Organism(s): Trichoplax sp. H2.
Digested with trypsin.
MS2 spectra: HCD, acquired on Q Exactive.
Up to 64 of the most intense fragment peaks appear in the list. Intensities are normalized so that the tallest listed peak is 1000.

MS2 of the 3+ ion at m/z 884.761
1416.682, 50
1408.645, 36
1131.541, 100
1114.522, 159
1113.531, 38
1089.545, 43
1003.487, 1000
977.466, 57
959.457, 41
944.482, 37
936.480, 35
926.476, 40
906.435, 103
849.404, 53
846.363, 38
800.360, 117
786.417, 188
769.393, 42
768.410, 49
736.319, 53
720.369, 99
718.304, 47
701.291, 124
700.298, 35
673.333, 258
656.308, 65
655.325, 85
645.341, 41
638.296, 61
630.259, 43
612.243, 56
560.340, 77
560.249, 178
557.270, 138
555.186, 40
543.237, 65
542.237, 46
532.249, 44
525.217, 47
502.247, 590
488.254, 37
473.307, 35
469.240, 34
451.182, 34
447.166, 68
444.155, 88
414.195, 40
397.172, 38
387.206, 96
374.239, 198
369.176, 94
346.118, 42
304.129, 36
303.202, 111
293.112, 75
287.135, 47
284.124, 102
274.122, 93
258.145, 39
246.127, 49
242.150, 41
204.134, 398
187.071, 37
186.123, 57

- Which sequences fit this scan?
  {"TGQC(cam)LIIGTYEN(deam)GIQPGEC(cam)SVAVGK": "95%"}

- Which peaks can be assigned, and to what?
  y2-H2O+ (186.123), internal-GE (187.071), y2+ (204.134), internal-IQ (242.150), internal-C(cam)L-CO (246.127), internal-SVA (258.145), internal-C(cam)L (274.122), internal-PGE (284.124), b3+ (287.135), internal-YE (293.112), y3+ (303.202), internal-GQC(cam) (346.118), y4+ (374.239), internal-C(cam)LI (387.206), internal-N(deam)GIQ (414.195), internal-PGEC(cam) (444.155), b4+ (447.166), internal-GTYE (451.182), y5+ (473.307), y10++ (502.247), b5-H2O+ (542.237), y11-H2O++ (557.270), b5+ (560.249), y6+ (560.340), internal-PGEC(cam)SV (630.259), a6+ (645.341), b6-H2O+ (655.325), b6-NH3+ (656.308), b6+ (673.333), y7+ (720.369), b7-H2O+ (768.410), b7-NH3+ (769.393), b7+ (786.417), y8+ (849.404), y9+ (906.435), b9-H2O+ (926.476), b9+ (944.482), y10+ (1003.487), b10-H2O+ (1089.545), y11-H2O+ (1113.531), y11-NH3+ (1114.522), y11+ (1131.541), b13+ (1408.645), y14+ (1416.682)

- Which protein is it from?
  Profilin (TRIADDRAFT_35180, B3RIX1, Trichoplax adhaerens), residues 94 to 118.

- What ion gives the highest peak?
  m/z 1003.487 is labelled y10+, which refers to the last 10 residues (PGECSVAVGK), charge 1+.

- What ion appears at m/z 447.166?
  The peak at m/z 447.166 belongs to b4+, i.e. the first 4 residues (TGQC), charge 1+.